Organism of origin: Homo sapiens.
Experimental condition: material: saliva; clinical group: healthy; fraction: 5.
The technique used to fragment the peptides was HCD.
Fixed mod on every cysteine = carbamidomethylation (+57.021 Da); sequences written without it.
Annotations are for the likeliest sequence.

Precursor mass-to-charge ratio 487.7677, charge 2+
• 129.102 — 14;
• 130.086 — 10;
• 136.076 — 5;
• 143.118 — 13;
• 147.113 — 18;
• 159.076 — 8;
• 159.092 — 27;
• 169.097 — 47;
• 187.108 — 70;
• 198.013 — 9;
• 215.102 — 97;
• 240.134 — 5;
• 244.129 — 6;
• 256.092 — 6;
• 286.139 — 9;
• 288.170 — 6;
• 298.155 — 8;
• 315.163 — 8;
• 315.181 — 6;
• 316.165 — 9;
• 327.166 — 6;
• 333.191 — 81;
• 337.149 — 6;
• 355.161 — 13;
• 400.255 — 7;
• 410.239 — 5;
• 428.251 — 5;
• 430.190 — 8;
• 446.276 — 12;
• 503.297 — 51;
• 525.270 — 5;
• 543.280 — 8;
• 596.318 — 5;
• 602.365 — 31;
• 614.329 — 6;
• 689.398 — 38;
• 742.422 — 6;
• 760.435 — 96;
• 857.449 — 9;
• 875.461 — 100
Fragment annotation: [(129.102, "y_1-18"), (130.086, "y_1-17"), (147.113, "y_1"), (159.076, "internal AS"), (159.092, "W immonium"), (187.108, "a_2"), (215.102, "b_2"), (244.129, "internal SVG"), (286.139, "b_3"), (315.181, "y_2-18"), (316.165, "y_2-17"), (333.191, "y_2"), (355.161, "b_4-18"), (446.276, "y_3"), (503.297, "y_4"), (602.365, "y_5"), (689.398, "y_6"), (742.422, "y_7-18"), (760.435, "y_7"), (857.449, "y_8-18"), (875.461, "y_8")]
Leading candidate: VDASVGLWK - 0.99
Modifications: none
Chemical formula: C45H71N11O13
Theoretical neutral mass: 973.5233 Da
Error: -2.5 ppm
Matched intensity: 81%
From protein: Epithelial membrane protein 1 (EMP1, P54849)
Location: 34-42
Species: Homo sapiens
Measured neutral mass: 973.521 Da